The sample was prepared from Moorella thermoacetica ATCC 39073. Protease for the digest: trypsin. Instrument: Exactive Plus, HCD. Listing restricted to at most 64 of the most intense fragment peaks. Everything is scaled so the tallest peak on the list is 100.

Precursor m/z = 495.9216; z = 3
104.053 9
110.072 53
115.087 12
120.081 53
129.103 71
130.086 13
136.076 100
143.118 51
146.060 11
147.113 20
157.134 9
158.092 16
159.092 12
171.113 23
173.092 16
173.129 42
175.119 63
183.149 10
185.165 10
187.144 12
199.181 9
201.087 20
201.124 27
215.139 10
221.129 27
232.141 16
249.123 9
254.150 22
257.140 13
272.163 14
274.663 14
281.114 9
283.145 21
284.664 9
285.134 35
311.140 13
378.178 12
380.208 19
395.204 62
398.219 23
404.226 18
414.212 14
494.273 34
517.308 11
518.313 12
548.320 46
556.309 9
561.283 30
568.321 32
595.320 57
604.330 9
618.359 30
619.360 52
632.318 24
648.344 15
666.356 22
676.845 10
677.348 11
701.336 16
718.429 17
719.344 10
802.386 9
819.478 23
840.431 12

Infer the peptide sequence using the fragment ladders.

For the precursor at m/z 495.9216 in charge state 3+, the neutral mass is 1484.743 Da.

y ions read from the C-terminal end; the starting point is water plus a proton (19.018):
y1 175.119: +156.101 = R
y2 232.141: +57.022 = G
y3 395.204: +163.063 = Y
y4 494.273: +99.069 = V
y5 595.320: +101.047 = T
y6 666.356: +71.036 = A
From: last y ion; to: whole peptide (MH+); difference: 819.39 = residues not identified by this step

b series from the N-terminal end, starting value H+ (1.007):
b2 285.134: +284.127 = a mass that would fit F + H
b3 398.219: +113.085 = L/I
b4 561.283: +163.064 = Y
b5 632.318: +71.035 = A

From b 632.318, y 666.356 and the neutral mass: 188.08 = a mass that would fit S + T

From these steps alone: (284.127 Da)LYA(188.08 Da)ATVYGR. Each L may be isoleucine.

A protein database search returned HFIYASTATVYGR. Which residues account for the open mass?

284.127: HF, 284.127 by calculation
188.08: ST, 188.080 by calculation
Calculated mass 1484.741 Da; observed 1484.743 Da.

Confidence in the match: 99%
Fragment annotation:
immonium H	110.072
immonium F	120.081
immonium Y	136.076
y1-NH3	158.092
int(TA)	173.092
int(TV-CO)	173.129
y1	175.119
int(TV)	201.124
y2	232.141
int(ATV-H2O)	254.150
a2	257.140
int(ATV)	272.163
b2	285.134
y3-NH3	378.178
b3-H2O	380.208
y3	395.204
b3	398.219
y4	494.273
b4	561.283
y5	595.320
b5	632.318
y6-H2O	648.344
y6	666.356
b6-H2O	701.336
b7-H2O	802.386